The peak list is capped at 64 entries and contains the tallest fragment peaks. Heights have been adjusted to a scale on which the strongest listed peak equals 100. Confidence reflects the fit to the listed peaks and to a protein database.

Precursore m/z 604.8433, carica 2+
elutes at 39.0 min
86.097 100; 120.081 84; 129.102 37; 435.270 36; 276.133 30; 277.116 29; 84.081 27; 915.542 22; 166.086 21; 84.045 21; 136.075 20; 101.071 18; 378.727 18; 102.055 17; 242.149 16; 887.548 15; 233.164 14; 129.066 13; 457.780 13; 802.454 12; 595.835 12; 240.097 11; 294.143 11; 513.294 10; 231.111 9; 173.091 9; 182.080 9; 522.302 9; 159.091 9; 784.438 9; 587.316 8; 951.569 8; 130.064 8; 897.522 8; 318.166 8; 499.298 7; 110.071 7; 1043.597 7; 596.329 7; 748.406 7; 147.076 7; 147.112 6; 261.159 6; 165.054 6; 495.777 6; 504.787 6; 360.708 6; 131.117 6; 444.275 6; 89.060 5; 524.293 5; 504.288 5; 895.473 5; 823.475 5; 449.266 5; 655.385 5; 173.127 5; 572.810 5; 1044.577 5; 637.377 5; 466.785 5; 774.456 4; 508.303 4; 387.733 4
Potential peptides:
1. EQKRLFLQF, 0.99
PTMs: none
Matched intensity: 64%
Bond coverage: 6 of 8
Observed mass: 1207.672 Da
Order not fixed by the main ion series: E1-Q2, R4-L5
Peak assignments: y1 (166.086); y2 (294.143); y6 (823.475); y7 (951.569); b5 (655.385); b6 (802.454); b7 (915.542); b8 (1043.597); b8++ (522.302); y2-H2O (276.133); y2-NH3 (277.116); b2-H2O (240.097); b4-H2O (524.293); b5-H2O (637.377); b6-H2O (784.438); b7-H2O (897.522); b7-H2O++ (449.266); b8-H2O++ (513.294); a1 (102.055); a6 (774.456); a7 (887.548); precursor-H2O++ (595.835); precursor-NH3++ (596.329); internal LF-CO (233.164); internal LQ (242.149); internal LF (261.159); imm E-H2O (84.045); imm K-NH3 (84.081); imm L/I (86.097); imm Q (101.071); imm F (120.081)

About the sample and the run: Material from Homo sapiens was analysed. The sample: material: kidney tumour tissue; clinical group: renal cell carcinoma; extract: HLA class I immunopeptides (W6/32 immunoprecipitation); fraction: 6. Keep in mind that nobody digested this sample with a protease before measuring it. The instrument was Q Exactive HF.